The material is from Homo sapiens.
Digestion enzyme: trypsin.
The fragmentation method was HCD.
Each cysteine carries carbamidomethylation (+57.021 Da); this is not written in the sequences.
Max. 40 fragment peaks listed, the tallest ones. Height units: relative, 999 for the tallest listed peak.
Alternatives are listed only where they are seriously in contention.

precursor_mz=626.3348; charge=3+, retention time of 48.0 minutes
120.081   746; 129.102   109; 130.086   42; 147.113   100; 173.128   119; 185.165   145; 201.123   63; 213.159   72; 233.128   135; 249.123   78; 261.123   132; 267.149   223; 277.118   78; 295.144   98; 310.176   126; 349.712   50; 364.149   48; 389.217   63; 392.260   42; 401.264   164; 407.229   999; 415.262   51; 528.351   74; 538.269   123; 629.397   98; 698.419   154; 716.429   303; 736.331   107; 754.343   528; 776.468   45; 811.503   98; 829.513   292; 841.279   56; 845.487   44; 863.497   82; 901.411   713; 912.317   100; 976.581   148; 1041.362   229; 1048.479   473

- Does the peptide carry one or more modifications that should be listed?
  No, nothing to report.

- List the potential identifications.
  {"KKISATSIFFESMPYK": "confident, 99%"}

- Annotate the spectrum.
  y1	147.113
y2	310.176
y3	407.229
y4	538.269
y6	754.343
y7	901.411
y8	1048.479
b2++	129.102
b5	528.351
b6	629.397
b7	716.429
b8	829.513
b8++	415.262
b9	976.581
y1-NH3	130.086
y3-H2O	389.217
y4-NH3++	261.123
y6-H2O	736.331
b7-H2O	698.419
b7-H2O++	349.712
b8-H2O	811.503
IS-CO internal	173.128
IS internal	201.123
FE-CO internal	249.123
FF-CO internal	267.149
FE internal	277.118
FF internal	295.144
FES internal	364.149
immonium F	120.081

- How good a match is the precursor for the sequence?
  Calculated m/z: 626.3341; error: +1.1 ppm.

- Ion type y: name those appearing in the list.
  y1, y2, y3, y4, y6, y7 and y8.

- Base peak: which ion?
  The peak at m/z 407.229 is assigned to y3, which represents the last 3 residues (PYK), charge 1+.